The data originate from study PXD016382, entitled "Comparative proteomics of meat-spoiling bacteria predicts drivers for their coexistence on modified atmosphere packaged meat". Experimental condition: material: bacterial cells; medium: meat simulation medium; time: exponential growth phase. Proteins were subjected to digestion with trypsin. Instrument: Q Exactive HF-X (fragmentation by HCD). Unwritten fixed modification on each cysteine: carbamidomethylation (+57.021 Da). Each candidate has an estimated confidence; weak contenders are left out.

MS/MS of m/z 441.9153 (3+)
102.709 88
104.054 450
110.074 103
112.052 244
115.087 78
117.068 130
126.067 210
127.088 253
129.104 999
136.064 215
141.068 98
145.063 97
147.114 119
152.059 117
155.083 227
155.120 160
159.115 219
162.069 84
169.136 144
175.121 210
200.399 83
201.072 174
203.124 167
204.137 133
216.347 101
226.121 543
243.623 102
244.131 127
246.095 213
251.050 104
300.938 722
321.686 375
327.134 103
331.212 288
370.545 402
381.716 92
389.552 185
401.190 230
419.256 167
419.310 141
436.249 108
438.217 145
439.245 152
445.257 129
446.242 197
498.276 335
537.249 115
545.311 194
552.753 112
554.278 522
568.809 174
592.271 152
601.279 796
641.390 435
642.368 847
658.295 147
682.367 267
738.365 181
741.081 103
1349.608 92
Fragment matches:
mz,ion
175.121,y1 +R
331.212,y3 +GV
446.242,y4 +N[Deamidated]
545.311,y5 +V
642.368,y6 +P
321.686,y6 2+
439.245,b4
554.278,b5 +D
682.367,b6 +K
498.276,y9-H2O 2+
537.249,b5-NH3
Suggested sequence: RGPQDKPVN[Deamidated]GVR
Chance of being right: 95%
Could also be: none
Theoretical neutral mass: 1322.7055 Da | Precursor error: +14.0 ppm | Protein match: Peptidyl-prolyl cis-trans isomerase (CKN69_05290, A0A2R8A264) | Residues: 178-189 | Organism: Carnobacterium divergens | Order taken from the database: R1-Q4, G10-V11